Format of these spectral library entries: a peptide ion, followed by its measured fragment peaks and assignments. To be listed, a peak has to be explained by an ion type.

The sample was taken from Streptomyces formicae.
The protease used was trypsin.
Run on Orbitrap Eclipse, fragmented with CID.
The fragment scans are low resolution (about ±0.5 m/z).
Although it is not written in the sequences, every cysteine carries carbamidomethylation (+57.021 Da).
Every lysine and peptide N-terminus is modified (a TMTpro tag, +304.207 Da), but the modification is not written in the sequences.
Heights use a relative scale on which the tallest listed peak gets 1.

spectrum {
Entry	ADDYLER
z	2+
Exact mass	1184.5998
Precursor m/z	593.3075
Mass	Int.	assignment
473.1	0.29	b2-H2O+
491.2	0.37	b2+
580.3	0.77	y4+
581.3	0.13	y4+ isotope
584.4	1.00	p-H2O++
606.3	0.75	b3+
695.3	0.31	y5+
769.4	0.13	b4+
882.5	0.13	b5+
1011.5	0.39	b6+
}
Confidence: 0.99

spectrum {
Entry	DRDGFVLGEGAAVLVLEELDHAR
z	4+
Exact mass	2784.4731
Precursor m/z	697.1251
Mass	Int.	assignment
383.2	0.15	y3+
384.2	0.03	y3+ isotope
491.7	0.16	y8++
498.3	0.41	y4+
541.3	0.11	y9++ or y15+++
611.3	0.21	y5+
612.4	0.07	y5+ isotope
675.9	0.14	b10++
711.4	0.22	b11++
722.4	0.03	y6-H2O+
740.4	0.31	y6+
741.3	0.12	y6+ isotope
746.8	0.81	y14++ or b12++
796.4	1.00	b13++
839.9	0.03	y16++
851.4	0.07	y7-H2O+
853.0	0.83	b14++
869.4	0.56	y7+
870.4	0.26	y7+ isotope
871.4	0.28	b22+++
877.4	0.11	b5-H2O+
903.0	0.53	b15++
959.4	0.12	b16++
964.5	0.03	y8-H2O+
982.5	0.46	y8+
983.5	0.26	y8+ isotope
1063.6	0.03	y9-H2O+
1081.6	0.22	y9+
1082.6	0.14	y9+ isotope
1088.1	0.07	b18++
1194.7	0.09	y10+
1195.6	0.07	y10+ isotope
}
Confidence: 0.99

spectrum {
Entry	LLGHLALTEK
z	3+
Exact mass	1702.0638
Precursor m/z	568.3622
Mass	Int.	assignment
363.2	0.36	b4++
419.7	0.50	b5++
451.3	0.36	y1+
452.3	0.05	y1+ isotope
455.3	1.00	b6++
511.8	0.71	b7++
553.4	0.39	b8-H2O++
580.3	0.33	y2+
581.3	0.05	y2+ isotope
588.4	0.05	b3+
617.9	0.16	b9-H2O++
626.9	0.27	b9++
663.4	0.06	y3-H2O+
664.4	0.01	y3-H2O+ isotope
681.4	0.60	y3+
682.4	0.13	y3+ isotope
725.5	0.10	b4+
726.7	0.02	b4+ isotope
776.5	0.04	y4-H2O+
794.5	0.29	y4+
795.5	0.07	y4+ isotope
838.6	0.02	b5+
847.5	0.03	y5-H2O+
848.4	0.01	y5-H2O+ isotope
865.6	0.23	y5+
866.5	0.06	y5+ isotope
978.6	0.02	y6+
}
Confidence: 0.99

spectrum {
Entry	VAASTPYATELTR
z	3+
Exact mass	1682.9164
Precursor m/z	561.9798
Mass	Int.	assignment
276.1	0.08	y2+
358.8	0.41	b5-H2O++
389.2	0.06	y3+
475.7	1.00	y8++
497.8	0.07	b7++
518.3	0.10	y4+
526.3	0.12	y9++
546.3	0.10	b3+
615.3	0.16	b4-H2O+
616.3	0.03	b4-H2O+ isotope
619.3	0.11	y5+
620.3	0.03	y5+ isotope
690.3	0.11	y6+
734.5	0.56	b5+
735.4	0.10	b5+ isotope
755.4	0.11	b12++
950.5	0.32	y8+
951.5	0.14	y8+ isotope
}
Confidence: 0.99